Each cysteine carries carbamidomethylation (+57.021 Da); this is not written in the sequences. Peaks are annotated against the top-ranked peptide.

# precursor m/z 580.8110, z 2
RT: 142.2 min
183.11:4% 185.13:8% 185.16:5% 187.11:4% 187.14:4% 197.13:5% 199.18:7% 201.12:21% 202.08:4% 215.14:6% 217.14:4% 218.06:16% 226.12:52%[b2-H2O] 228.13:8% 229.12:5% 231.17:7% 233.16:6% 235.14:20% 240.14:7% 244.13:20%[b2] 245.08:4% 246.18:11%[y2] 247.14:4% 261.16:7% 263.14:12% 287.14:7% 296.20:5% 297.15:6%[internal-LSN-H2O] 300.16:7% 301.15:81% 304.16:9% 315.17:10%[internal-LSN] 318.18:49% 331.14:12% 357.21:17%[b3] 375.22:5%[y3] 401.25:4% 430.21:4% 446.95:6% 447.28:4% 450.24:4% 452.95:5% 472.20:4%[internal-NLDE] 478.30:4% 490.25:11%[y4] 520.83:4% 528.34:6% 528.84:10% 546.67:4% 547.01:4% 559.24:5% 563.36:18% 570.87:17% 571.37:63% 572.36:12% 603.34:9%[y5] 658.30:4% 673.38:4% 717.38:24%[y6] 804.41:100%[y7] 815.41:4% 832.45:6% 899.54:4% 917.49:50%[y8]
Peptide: [Carbamyl]-SLLSNLDEVK (prob. 99%)
Mods: carbamylation on the N-terminus
Elemental formula: C49H85N13O19
Theoretical neutral mass: 1159.6085 Da
Precursor mass error: -0.9 ppm
Bonds covered: 7 of 9
Protein match: Programmed cell death 6-interacting protein (PDCD6IP, Q8WUM4)
Protein positions: 554-563
Organism: Homo sapiens

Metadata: The sample was obtained from Homo sapiens. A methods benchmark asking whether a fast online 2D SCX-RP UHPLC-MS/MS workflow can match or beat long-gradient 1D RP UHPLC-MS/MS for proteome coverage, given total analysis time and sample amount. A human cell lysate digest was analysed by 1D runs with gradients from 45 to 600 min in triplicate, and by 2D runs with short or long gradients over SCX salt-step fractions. Experimental condition: run type: fraction series; material: cell lysate tryptic digest; method: 2D SCX-RP UHPLC-MS/MS, long gradients; fraction: SCX flow-through. The peptides result from digestion with trypsin. Which fragmentation method? HCD.